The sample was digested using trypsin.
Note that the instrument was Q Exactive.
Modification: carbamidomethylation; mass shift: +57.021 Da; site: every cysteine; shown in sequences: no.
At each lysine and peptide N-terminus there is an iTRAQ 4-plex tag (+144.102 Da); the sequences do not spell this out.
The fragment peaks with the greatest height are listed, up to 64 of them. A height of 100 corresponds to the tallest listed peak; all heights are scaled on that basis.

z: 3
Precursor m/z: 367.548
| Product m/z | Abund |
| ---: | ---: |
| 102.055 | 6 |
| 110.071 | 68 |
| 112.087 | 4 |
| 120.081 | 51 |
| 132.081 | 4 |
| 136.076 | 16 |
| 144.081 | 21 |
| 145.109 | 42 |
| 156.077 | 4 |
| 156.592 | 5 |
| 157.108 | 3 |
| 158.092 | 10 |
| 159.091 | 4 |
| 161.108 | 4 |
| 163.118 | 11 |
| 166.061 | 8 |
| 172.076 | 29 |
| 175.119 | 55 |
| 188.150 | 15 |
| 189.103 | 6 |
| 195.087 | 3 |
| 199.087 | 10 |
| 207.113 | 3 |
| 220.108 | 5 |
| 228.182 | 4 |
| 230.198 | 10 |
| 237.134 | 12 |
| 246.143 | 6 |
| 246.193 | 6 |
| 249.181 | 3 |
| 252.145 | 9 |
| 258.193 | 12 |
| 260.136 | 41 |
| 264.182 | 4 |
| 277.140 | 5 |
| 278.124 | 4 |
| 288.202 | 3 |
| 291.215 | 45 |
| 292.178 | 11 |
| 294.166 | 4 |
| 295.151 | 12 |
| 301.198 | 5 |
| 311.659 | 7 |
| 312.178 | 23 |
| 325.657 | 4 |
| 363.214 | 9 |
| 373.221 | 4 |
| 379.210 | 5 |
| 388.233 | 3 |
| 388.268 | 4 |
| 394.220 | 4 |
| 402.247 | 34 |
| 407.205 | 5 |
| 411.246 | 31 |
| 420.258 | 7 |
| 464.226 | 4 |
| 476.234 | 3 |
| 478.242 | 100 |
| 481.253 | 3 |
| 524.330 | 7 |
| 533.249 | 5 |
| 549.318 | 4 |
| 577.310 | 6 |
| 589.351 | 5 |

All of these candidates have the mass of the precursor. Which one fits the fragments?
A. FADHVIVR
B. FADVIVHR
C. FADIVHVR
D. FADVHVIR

B, that is, FADVIVHR.

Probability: 0.99
Ions assigned:
* 110.071 = imm. H
* 112.087 = imm. R-17
* 120.081 = imm. F
* 145.109 = cleaved tag
* 156.592 = y2^2+
* 157.108 = y1-18
* 158.092 = y1-17
* 175.119 = y1
* 237.134 = internal VH
* 264.182 = a1
* 292.178 = b1
* 294.166 = y2-18
* 295.151 = y2-17
* 312.178 = y2
* 363.214 = b2
* 394.220 = y3-17
* 411.246 = y3
* 478.242 = b3
* 524.330 = y4
* 549.318 = a4
* 577.310 = b4